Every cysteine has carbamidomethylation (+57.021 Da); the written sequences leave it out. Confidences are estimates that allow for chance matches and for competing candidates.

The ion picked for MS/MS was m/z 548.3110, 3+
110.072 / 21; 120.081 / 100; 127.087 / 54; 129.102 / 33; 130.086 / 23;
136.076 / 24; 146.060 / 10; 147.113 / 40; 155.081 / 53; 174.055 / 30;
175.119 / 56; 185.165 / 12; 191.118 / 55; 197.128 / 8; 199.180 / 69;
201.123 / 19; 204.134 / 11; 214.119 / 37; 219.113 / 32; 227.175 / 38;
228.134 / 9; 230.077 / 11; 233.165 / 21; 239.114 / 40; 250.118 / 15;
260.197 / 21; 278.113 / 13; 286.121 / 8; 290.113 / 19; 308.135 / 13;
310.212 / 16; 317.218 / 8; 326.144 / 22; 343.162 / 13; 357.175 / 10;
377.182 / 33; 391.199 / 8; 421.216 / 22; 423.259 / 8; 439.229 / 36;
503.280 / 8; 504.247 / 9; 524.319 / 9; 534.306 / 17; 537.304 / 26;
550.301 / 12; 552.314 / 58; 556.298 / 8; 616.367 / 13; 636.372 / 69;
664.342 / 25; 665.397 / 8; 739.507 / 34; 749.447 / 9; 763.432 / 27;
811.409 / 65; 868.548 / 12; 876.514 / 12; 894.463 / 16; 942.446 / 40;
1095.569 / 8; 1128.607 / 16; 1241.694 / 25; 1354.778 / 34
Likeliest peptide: THSLLLNDIVNYIK (secure)
Molecular formula: C75H123N19O22
Calculated monoisotopic mass: 1641.9090 Da
Mass error: +1.3 ppm
Share of listed intensity explained: 35%
Cleavages seen: 11 of 13
Precursor neutral mass: 1641.911 Da
Residues the ladder does not order: T1-H2, N7-D8
What each peak is:
110.072 / 21 (immonium H); 120.081 / 100 (?); 127.087 / 54 (?); 129.102 / 33 (y1-H2O); 130.086 / 23 (y1-NH3);
136.076 / 24 (immonium Y); 146.060 / 10 (?); 147.113 / 40 (y1); 155.081 / 53 (?); 174.055 / 30 (?);
175.119 / 56 (?); 185.165 / 12 (?); 191.118 / 55 (?); 197.128 / 8 (?); 199.180 / 69 (?);
201.123 / 19 (?); 204.134 / 11 (?); 214.119 / 37 (?); 219.113 / 32 (?); 227.175 / 38 (?);
228.134 / 9 (?); 230.077 / 11 (?); 233.165 / 21 (?); 239.114 / 40 (b2); 250.118 / 15 (?);
260.197 / 21 (y2); 278.113 / 13 (?); 286.121 / 8 (?); 290.113 / 19 (?); 308.135 / 13 (b3-H2O);
310.212 / 16 (?); 317.218 / 8 (?); 326.144 / 22 (b3); 343.162 / 13 (internal LND); 357.175 / 10 (?);
377.182 / 33 (internal VNY); 391.199 / 8 (internal NYI); 421.216 / 22 (b4-H2O); 423.259 / 8 (y3); 439.229 / 36 (b4);
503.280 / 8 (?); 504.247 / 9 (?); 524.319 / 9 (a5); 534.306 / 17 (b5-H2O); 537.304 / 26 (y4);
550.301 / 12 (?); 552.314 / 58 (b5); 556.298 / 8 (?); 616.367 / 13 (?); 636.372 / 69 (y5);
664.342 / 25 (?); 665.397 / 8 (b6); 739.507 / 34 (?); 749.447 / 9 (y6); 763.432 / 27 (?);
811.409 / 65 (?); 868.548 / 12 (?); 876.514 / 12 (?); 894.463 / 16 (b8); 942.446 / 40 (?);
1095.569 / 8 (?); 1128.607 / 16 (?); 1241.694 / 25 (?); 1354.778 / 34 (?)

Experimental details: The study's record names Spodoptera frugiperda and Trichoplusia ni. Protease used: trypsin. Processing: isotope clusters collapsed and converted to charge 1; other peaks left as measured.